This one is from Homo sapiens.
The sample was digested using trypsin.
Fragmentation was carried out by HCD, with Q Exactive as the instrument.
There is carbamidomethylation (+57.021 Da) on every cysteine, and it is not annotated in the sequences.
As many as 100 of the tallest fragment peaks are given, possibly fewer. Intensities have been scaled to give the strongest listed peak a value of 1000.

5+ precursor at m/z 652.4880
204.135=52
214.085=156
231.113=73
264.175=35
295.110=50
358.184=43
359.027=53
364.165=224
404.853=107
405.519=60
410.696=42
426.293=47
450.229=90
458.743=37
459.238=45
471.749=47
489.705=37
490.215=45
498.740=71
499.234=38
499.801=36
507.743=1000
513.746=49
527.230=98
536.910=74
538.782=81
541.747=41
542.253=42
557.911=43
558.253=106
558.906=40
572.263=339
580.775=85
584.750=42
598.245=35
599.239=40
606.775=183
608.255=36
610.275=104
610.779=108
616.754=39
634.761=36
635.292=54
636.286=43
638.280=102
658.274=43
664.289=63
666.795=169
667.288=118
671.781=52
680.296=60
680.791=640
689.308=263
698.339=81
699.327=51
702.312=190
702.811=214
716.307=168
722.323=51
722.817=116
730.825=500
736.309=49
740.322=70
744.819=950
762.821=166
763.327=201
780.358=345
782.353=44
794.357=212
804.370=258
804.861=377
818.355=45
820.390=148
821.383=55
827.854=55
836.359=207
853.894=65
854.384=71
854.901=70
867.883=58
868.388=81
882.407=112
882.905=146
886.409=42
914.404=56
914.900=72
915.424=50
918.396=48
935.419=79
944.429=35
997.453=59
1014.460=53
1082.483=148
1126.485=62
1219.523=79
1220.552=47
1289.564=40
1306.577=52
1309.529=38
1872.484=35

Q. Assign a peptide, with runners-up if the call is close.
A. LRRECPSDECGAGVFM[Oxidation]ASHFDRHYCGK
ID confidence: 99%

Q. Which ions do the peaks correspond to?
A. 507.74 = b8²⁺, 744.82 = b13²⁺, 680.79 = b11²⁺, 730.83 = y12-CH4SO²⁺, 572.26 = b9²⁺, 689.31 = y11²⁺, 364.17 = y3, 794.36 = b14²⁺, 836.36 = y13²⁺, 763.33 = y12²⁺+i, 716.31 = b12²⁺, 762.82 = y12²⁺, 1082.48 = y8, 820.39 = y6, 882.91 = y15-CH4SO²⁺+i, 882.41 = y15-CH4SO²⁺, 610.78 = y9²⁺+i, 610.28 = y9²⁺, 527.23 = y4, 450.23 = b7²⁺, 868.39 = b15²⁺+i, 698.34 = b5-NH3, 935.42 = y7, 1219.52 = y9, 914.90 = y15²⁺+i, 498.74 = b8-H2O²⁺, 664.29 = y5, 1126.49 = b9-NH3, 680.30 = y11-H2O²⁺, 997.45 = b8-NH3, 867.88 = b15²⁺, 914.40 = y15²⁺, 827.85 = y13-NH3²⁺, 1014.46 = b8, 204.14 = y2, 1306.58 = y10, 671.78 = b11-H2O²⁺, 295.11 = int(FM[Oxidation]), 736.31 = b13-NH3²⁺, 918.40 = y7-NH3, 426.29 = b3, 358.18 = b5²⁺, 557.91 = y13³⁺, 410.70 = y6²⁺, 542.25 = y8²⁺+i, 541.75 = y8²⁺, 1289.56 = y10-NH3, 499.23 = b8-NH3²⁺

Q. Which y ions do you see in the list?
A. y2, y3, y4, y5, y6, y7, y8, y9, y10, y11, y12, y13 and y15.

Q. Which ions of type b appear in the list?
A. b3, b5, b7, b8, b9, b11, b12, b13, b14 and b15.

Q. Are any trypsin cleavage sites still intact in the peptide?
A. 3 altogether: after R2, R3 and R22.

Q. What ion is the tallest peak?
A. m/z 507.743 is identified as b8²⁺, representing the first 8 residues (LRRECPSD), charge 2+.